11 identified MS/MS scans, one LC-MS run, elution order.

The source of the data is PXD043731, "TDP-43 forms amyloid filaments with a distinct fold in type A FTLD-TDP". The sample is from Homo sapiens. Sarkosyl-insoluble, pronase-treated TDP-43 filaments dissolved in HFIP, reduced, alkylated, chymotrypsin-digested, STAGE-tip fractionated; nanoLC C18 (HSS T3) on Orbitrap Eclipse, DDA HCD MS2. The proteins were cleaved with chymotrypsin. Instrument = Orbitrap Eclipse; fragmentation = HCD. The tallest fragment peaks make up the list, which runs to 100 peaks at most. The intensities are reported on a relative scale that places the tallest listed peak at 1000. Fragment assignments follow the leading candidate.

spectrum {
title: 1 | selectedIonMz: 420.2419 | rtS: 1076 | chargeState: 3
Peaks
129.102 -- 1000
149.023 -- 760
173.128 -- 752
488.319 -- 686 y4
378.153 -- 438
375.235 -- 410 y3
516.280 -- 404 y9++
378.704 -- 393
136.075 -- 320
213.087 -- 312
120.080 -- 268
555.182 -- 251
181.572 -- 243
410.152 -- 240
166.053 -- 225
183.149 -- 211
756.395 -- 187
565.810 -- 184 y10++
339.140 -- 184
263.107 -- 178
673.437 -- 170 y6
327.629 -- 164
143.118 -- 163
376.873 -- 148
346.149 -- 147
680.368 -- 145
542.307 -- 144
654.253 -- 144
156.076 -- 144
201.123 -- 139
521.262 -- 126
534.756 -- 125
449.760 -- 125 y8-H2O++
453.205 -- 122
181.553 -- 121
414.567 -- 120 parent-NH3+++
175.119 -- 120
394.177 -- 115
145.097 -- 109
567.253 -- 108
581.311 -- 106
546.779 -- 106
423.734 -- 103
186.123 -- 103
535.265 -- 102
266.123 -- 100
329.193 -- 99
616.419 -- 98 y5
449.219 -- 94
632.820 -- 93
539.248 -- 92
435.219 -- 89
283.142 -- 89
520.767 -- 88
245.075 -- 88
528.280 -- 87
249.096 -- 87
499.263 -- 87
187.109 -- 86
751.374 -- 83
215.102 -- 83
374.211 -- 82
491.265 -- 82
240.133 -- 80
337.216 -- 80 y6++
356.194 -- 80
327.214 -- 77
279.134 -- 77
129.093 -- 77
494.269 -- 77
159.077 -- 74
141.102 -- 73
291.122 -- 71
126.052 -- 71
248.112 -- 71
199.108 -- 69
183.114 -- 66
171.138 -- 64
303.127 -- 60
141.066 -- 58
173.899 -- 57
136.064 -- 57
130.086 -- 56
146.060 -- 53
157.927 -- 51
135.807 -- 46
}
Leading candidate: KVDENGKISRL - good, 95%
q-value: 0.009; Neutral mass: 1257.704 Da

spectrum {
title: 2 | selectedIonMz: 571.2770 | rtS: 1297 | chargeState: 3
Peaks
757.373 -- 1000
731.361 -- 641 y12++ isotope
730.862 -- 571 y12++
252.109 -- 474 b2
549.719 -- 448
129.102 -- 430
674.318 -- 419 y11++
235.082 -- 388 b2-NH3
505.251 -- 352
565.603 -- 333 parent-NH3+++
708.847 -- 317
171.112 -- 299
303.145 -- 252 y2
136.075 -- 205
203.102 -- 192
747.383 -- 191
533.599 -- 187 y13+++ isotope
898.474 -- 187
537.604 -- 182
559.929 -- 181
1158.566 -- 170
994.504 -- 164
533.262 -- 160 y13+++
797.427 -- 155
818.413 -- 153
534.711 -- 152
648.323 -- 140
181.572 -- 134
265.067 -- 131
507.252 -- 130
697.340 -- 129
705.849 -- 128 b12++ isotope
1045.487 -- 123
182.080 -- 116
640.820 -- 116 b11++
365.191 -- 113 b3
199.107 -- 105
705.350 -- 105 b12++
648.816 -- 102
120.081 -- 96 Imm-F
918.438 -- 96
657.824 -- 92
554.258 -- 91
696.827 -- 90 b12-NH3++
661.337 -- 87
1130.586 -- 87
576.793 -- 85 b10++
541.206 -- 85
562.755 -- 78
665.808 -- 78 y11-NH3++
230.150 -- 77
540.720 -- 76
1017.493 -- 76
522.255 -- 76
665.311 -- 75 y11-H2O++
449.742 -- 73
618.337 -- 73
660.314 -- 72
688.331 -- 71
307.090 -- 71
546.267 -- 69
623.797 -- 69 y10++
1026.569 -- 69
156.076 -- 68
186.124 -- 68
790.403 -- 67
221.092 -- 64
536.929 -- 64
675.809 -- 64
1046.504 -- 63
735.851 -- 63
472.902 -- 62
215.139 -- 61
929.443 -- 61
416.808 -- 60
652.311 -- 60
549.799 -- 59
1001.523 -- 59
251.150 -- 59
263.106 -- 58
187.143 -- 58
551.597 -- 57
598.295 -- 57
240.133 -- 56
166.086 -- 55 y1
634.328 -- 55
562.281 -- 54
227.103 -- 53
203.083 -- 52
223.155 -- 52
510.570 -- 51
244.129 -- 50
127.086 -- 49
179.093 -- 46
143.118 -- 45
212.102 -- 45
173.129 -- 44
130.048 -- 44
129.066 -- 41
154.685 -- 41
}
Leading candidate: NHITTRVNSEQEHF - firm, 99%
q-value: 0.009; Neutral mass: 1710.809 Da

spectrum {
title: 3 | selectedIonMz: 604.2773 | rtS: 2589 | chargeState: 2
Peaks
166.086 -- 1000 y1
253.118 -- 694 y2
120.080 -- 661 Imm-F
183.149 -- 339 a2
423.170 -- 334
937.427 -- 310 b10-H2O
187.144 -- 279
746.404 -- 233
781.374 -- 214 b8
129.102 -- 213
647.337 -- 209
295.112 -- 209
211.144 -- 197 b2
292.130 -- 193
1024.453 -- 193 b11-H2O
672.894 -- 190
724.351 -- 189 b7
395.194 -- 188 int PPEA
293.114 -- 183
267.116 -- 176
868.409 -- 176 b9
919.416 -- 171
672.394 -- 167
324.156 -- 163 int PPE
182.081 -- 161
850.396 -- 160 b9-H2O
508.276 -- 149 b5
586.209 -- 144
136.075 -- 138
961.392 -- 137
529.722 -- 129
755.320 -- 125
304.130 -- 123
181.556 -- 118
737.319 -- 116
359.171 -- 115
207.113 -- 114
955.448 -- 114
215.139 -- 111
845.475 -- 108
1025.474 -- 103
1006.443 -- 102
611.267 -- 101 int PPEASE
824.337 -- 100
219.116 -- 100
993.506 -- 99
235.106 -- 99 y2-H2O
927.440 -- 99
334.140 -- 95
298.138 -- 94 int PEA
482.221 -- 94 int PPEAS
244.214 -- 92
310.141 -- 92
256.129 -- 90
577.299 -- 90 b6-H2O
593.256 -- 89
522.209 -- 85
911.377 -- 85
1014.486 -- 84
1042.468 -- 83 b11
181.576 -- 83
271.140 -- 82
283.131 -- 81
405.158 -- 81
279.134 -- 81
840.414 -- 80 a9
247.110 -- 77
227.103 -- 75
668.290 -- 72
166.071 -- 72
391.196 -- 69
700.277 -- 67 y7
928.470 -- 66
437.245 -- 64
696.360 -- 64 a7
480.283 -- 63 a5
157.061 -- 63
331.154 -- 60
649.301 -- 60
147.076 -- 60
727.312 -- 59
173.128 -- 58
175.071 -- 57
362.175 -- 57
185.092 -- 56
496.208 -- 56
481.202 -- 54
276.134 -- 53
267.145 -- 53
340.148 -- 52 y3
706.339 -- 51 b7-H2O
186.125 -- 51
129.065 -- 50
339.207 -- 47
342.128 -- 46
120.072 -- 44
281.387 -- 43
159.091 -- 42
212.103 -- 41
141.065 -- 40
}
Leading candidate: LPPEASEGSSSF - firm, 98%
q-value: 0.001; Neutral mass: 1206.540 Da

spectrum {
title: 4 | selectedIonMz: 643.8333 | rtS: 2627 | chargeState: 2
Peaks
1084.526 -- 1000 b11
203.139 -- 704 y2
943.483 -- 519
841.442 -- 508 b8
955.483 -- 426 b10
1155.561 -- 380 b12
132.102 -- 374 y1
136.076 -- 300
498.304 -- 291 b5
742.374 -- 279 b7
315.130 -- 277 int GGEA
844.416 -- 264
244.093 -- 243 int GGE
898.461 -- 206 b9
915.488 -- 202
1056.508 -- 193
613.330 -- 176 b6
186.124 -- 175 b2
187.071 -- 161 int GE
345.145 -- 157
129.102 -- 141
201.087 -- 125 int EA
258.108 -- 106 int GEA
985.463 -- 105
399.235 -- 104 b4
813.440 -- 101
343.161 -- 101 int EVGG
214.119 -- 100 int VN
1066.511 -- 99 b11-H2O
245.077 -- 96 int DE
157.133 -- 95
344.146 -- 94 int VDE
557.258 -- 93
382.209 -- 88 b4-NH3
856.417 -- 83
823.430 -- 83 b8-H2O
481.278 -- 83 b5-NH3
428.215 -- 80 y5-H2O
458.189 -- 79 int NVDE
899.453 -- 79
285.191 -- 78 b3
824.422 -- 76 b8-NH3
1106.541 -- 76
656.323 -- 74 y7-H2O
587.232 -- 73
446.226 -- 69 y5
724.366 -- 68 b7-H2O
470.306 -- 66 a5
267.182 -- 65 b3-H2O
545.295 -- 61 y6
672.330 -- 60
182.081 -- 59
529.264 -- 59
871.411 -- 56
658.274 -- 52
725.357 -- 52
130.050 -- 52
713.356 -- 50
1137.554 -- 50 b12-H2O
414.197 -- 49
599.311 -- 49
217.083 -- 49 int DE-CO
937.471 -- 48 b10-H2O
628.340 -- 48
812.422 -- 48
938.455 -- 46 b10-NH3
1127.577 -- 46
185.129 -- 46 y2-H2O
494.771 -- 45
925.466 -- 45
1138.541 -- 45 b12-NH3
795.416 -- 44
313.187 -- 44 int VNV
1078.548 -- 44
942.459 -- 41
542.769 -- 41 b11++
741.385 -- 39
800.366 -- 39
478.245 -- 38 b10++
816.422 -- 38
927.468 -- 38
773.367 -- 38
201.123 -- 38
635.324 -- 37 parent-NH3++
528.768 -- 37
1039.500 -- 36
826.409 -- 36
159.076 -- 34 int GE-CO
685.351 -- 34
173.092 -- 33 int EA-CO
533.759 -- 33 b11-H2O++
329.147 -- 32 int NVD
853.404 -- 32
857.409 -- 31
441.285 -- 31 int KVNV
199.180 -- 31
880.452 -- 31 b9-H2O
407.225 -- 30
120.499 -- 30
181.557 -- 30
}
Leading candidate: GKVNVDEVGGEAL - firm, 99%
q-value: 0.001; Neutral mass: 1285.652 Da

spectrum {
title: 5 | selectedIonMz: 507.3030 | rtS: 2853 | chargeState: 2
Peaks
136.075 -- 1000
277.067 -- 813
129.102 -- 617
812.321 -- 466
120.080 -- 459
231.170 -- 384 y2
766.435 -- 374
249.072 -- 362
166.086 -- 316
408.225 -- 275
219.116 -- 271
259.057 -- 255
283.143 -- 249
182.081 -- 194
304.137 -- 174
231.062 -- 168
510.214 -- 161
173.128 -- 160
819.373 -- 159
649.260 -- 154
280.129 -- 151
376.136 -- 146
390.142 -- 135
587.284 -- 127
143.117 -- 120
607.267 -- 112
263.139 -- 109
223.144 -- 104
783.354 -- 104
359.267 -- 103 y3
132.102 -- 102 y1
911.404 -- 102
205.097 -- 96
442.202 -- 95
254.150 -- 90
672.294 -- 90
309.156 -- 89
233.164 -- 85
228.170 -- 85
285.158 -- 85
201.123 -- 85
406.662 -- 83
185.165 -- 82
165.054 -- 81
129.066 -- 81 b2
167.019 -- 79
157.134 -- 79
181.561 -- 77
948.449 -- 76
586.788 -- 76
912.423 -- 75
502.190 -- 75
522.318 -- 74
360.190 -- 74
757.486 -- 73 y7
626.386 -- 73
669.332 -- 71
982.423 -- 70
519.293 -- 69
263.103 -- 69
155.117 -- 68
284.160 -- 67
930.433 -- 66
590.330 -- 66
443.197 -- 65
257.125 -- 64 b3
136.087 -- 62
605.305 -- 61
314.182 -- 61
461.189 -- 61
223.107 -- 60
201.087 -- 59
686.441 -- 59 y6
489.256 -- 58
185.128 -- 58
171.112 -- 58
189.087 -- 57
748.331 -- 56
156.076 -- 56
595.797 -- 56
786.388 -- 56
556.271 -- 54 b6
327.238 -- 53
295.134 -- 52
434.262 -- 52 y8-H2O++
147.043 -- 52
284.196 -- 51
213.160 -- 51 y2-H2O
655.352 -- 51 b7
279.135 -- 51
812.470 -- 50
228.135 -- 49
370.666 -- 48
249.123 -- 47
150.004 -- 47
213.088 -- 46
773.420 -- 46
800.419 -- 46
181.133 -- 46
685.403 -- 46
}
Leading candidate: AGQAEVVKVL - good, 90%
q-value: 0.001; Neutral mass: 1012.591 Da

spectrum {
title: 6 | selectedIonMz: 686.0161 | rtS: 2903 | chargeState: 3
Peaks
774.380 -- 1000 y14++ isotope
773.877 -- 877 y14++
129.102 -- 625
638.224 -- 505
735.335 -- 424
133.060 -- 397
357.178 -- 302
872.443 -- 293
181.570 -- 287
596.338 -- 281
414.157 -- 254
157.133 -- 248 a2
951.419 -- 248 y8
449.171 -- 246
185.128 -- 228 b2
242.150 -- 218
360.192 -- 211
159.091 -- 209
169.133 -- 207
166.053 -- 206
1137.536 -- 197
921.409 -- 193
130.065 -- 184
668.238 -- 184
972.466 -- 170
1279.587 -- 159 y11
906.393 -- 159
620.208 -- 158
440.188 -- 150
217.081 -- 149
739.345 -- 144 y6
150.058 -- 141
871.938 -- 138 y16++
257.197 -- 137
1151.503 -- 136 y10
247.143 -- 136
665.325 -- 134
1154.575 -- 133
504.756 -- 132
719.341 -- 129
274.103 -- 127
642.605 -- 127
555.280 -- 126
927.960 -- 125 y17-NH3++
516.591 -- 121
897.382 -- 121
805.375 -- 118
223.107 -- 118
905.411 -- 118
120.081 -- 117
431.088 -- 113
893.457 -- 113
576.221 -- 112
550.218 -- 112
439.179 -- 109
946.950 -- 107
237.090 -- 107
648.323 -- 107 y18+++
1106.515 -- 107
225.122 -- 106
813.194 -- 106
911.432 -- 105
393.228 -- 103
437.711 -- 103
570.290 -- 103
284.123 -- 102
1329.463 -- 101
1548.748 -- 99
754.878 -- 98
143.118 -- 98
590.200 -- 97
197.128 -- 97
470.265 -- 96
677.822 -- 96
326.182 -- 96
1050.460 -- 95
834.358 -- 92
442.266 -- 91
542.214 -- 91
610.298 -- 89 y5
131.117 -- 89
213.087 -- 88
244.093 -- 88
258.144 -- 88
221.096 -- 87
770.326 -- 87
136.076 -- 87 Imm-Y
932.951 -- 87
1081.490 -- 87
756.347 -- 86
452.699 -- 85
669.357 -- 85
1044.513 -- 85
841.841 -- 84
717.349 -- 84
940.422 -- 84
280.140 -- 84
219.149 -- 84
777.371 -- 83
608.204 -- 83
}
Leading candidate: LAEPVPGIKAEPDESNARY - good, 90%
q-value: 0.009; Neutral mass: 2055.026 Da

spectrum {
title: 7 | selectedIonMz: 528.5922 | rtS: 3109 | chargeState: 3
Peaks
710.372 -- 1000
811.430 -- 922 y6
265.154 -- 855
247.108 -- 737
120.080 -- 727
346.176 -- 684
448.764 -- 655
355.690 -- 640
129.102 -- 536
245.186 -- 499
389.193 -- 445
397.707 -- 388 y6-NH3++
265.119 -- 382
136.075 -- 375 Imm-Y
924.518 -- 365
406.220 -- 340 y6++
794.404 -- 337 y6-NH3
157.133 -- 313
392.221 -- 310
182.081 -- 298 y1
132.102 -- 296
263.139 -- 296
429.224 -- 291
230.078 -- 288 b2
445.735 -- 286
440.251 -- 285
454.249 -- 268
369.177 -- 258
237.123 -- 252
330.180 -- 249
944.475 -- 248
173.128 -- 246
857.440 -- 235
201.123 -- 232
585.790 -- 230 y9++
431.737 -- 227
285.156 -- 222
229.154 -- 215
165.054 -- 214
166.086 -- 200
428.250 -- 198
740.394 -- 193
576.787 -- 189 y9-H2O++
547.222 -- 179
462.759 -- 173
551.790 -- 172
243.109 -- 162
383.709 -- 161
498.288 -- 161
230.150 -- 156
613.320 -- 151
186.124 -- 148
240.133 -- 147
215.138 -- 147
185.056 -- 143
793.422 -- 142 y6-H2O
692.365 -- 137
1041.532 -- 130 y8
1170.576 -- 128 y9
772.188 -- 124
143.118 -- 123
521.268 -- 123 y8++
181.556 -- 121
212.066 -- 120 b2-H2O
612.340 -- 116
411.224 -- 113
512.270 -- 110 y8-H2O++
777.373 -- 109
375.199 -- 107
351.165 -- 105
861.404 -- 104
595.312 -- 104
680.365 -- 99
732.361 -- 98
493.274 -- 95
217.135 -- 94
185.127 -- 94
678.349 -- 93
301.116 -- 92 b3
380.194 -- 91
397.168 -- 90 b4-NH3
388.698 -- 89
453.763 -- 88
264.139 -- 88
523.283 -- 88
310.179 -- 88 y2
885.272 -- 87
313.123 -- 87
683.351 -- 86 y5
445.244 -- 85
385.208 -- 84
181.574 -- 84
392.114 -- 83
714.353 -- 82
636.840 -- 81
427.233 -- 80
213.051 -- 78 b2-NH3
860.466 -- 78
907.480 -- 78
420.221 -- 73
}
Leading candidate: DNAIETEKMIEKY - firm, 99%
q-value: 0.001; Neutral mass: 1582.755 Da

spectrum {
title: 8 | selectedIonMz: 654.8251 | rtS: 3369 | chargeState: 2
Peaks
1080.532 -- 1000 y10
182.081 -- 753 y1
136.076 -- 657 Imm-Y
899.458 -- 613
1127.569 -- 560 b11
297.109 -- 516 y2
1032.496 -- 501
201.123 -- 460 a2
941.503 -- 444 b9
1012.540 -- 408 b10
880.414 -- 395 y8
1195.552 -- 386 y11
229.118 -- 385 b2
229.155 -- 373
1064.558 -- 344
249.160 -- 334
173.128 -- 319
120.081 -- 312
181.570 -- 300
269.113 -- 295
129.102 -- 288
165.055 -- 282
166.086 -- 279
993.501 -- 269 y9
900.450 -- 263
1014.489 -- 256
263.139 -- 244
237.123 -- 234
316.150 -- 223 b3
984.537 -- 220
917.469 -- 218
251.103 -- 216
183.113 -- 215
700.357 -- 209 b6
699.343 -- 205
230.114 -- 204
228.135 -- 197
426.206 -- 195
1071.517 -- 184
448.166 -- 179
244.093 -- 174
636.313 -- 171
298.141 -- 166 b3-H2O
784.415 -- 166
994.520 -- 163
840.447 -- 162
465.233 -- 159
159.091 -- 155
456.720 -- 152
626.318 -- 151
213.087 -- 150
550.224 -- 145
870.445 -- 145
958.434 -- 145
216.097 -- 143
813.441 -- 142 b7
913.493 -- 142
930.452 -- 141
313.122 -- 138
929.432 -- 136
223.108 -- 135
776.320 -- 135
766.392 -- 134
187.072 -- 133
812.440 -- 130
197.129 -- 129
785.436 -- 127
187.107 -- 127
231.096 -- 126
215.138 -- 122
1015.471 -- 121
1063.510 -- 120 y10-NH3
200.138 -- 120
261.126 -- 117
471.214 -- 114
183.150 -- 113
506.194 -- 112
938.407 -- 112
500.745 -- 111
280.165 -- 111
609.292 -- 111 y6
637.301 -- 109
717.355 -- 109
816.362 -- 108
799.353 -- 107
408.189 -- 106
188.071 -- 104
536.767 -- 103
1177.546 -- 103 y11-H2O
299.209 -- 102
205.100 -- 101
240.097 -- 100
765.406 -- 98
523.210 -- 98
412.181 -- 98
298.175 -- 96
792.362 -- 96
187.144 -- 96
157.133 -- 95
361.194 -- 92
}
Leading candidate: LDSLDRIGAADY - firm, 99%
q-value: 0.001; Neutral mass: 1307.636 Da

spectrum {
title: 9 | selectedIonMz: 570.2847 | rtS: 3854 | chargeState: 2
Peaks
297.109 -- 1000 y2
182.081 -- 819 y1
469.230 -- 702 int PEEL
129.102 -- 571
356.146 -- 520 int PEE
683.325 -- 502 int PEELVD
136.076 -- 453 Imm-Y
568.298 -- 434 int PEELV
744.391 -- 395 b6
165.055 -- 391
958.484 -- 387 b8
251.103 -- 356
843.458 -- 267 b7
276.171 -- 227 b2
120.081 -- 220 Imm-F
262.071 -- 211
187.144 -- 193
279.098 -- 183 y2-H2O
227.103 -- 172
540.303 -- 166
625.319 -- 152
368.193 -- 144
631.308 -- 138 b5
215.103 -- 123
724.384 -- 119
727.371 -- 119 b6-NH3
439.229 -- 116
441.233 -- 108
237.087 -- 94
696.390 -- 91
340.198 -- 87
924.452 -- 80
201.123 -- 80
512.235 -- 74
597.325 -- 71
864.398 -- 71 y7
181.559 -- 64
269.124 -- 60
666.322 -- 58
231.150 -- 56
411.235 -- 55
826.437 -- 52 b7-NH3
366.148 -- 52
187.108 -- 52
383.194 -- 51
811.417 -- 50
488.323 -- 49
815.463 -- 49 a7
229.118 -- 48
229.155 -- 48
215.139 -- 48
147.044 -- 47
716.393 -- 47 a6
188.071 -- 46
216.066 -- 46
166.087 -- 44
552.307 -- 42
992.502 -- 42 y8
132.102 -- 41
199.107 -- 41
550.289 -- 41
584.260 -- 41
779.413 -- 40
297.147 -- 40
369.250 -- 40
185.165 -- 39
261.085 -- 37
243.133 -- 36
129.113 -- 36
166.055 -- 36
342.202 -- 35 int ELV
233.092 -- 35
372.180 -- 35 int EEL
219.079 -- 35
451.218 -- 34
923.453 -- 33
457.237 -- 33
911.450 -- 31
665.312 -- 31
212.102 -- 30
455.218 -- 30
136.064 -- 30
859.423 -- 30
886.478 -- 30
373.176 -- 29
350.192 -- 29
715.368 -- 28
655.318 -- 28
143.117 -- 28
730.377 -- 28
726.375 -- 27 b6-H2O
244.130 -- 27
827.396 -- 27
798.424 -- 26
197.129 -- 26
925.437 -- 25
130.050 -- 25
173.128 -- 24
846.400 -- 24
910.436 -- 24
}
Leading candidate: FKPEELVDY - good, 90%
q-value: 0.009; Neutral mass: 1138.555 Da

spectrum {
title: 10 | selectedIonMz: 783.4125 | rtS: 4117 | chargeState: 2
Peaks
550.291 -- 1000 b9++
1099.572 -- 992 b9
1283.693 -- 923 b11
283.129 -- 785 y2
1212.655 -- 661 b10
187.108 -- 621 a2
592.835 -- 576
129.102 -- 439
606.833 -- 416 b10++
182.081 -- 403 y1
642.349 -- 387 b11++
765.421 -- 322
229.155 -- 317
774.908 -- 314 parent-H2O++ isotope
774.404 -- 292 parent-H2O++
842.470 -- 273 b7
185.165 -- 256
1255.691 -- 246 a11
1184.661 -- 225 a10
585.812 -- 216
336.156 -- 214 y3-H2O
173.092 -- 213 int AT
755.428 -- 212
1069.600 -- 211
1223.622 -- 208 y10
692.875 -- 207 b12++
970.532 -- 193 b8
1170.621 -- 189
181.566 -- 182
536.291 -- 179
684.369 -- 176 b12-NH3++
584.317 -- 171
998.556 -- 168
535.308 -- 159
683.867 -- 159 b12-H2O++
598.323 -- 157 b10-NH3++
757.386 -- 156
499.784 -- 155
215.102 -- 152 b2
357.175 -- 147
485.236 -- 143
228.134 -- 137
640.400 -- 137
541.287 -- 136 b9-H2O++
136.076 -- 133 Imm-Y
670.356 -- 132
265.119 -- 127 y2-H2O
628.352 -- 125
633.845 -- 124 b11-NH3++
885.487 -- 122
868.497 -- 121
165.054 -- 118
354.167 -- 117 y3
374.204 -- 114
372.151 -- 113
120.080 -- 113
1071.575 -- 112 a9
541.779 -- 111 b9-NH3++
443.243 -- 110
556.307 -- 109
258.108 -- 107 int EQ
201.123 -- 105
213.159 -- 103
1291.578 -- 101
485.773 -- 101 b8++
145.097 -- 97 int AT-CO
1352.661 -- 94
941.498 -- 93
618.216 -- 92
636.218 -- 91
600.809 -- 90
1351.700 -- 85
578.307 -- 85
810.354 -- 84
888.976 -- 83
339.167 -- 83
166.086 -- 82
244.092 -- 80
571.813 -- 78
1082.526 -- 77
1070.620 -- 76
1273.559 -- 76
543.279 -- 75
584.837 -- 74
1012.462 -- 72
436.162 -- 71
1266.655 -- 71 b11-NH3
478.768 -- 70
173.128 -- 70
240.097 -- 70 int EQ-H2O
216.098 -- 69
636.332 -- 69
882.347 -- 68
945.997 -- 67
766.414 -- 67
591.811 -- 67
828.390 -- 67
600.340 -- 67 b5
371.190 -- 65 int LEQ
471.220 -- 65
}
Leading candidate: DVKTRLEQEIATY - firm, 99%
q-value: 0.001; Neutral mass: 1564.810 Da

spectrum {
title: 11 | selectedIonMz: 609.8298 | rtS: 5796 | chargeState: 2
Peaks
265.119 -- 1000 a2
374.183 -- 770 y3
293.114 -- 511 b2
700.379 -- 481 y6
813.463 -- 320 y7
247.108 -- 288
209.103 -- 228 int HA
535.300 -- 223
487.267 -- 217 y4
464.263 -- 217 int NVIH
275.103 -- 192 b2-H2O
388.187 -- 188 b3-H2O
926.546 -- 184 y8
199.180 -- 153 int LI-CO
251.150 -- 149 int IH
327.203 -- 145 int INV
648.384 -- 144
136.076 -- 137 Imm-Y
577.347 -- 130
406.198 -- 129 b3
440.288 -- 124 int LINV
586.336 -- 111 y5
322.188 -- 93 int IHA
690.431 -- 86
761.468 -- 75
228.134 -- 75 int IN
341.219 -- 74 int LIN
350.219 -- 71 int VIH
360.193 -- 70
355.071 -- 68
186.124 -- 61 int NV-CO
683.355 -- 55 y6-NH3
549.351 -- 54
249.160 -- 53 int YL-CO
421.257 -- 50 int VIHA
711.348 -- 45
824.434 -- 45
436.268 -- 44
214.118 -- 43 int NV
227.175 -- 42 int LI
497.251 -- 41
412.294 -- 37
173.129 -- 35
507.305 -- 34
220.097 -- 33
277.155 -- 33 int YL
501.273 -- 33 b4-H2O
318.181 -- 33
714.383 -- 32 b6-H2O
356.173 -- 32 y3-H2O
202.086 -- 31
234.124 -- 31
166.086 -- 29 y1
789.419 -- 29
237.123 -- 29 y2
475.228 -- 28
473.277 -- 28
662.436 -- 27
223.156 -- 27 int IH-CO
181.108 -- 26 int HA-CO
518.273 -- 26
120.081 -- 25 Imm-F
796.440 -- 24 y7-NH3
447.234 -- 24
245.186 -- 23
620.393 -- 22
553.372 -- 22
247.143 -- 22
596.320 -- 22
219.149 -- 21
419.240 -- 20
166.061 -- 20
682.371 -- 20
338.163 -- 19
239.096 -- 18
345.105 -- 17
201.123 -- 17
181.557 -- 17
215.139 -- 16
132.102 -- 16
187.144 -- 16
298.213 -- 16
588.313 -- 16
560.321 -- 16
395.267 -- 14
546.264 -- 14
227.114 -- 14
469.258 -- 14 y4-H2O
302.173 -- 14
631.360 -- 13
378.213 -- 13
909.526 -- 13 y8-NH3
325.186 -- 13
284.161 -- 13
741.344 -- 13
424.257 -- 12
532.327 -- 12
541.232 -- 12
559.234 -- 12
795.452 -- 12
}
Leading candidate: EYLINVIHAF - firm, 99%
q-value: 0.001; Neutral mass: 1217.645 Da